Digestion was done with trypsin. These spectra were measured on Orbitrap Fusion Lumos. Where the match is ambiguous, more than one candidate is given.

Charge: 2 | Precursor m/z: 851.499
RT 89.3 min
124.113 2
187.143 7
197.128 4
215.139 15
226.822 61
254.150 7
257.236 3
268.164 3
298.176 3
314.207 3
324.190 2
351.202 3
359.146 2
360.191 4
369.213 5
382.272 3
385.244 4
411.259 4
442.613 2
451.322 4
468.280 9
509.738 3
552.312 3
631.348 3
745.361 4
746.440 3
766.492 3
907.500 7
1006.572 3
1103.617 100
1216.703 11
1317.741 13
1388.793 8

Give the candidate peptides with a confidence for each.
TLVATLPVYLNALTGR (99%)

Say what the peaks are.
1103.617 y10; 215.139 b2; 1317.741 y12; 1216.703 y11; 468.280 b5-18; 1388.793 y13; 187.143 a2; 907.500 y8; 411.259 int TLPV; 360.191 int PVY; 385.244 b4; 197.128 b2-18; 1006.572 y9; 552.312 y10^2; 314.207 b3; 631.348 y6

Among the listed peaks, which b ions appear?
b2, b3 and b4.

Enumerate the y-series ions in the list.
y6, y8, y9, y10, y11, y12 and y13.

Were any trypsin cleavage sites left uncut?
No, none.